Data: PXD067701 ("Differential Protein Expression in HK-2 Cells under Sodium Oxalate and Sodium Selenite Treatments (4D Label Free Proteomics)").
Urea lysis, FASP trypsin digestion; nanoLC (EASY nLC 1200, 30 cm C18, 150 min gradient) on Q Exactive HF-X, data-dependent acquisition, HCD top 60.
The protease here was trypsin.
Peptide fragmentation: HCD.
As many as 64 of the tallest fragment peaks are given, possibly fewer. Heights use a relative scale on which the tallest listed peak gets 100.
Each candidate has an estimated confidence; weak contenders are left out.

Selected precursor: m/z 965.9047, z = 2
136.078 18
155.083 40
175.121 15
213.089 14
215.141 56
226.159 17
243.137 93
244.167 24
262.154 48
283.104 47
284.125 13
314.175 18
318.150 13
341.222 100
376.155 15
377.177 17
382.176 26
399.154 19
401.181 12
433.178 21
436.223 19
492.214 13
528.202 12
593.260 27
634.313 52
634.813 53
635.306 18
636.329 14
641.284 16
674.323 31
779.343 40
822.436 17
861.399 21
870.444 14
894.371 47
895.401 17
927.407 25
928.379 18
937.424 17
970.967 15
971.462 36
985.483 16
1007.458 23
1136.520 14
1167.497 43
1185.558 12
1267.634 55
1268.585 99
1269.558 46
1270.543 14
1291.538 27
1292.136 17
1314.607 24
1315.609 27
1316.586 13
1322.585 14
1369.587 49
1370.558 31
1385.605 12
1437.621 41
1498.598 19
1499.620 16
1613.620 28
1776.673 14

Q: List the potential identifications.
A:
1. GPYDETTC[Carbamidomethyl]IDWTDDSR (almost certain, 99%)

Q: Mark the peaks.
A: imm. Y 136.078; b2 155.083; y1 175.121; y2 262.154; b3 318.150; internal PYD 376.155; y3 377.177; b4 433.178; y4 492.214; y5 593.260; y6 779.343; y7 894.371; y15-H2O++ 928.379; y8 1007.458; y9 1167.497; y11 1369.587